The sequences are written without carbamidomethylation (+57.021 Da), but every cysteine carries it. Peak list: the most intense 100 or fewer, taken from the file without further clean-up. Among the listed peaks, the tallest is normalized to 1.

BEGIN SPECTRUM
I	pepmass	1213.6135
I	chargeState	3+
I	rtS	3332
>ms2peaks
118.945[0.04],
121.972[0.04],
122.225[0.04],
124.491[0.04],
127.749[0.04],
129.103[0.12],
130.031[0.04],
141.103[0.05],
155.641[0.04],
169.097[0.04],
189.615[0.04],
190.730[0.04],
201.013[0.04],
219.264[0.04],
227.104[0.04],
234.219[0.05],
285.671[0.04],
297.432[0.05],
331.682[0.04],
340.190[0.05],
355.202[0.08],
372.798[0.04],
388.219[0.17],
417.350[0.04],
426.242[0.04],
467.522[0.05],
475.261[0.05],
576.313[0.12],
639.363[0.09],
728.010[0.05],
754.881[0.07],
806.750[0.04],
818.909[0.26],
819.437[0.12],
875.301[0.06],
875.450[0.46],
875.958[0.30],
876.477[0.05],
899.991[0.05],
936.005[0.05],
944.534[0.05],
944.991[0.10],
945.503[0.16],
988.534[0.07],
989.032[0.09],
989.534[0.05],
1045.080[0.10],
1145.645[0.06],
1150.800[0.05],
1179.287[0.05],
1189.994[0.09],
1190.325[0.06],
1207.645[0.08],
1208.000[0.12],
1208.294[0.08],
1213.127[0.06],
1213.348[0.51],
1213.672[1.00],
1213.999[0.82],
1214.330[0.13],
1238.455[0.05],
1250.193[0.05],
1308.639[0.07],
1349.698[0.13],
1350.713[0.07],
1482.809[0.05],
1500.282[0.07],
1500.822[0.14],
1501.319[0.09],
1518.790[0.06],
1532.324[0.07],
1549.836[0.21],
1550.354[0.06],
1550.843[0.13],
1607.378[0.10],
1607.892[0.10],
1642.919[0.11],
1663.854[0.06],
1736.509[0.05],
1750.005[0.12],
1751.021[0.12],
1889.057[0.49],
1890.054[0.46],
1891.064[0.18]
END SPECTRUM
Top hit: APSVANVGSHCDLSLKIPEISIQDMTAQVTSPSGK selected as M+1
Confidence: 60%
Interpreted peaks:
m/z 388.219: y4+
m/z 169.097: b2+
m/z 355.202: b4+
m/z 818.909: b16++
m/z 875.450: b17++
m/z 129.103: y1-H2O+
m/z 141.103: a2+
m/z 875.958: b17++ isotope

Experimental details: Taxonomy: Homo sapiens. Digestion: trypsin. Peptides were fragmented with HCD.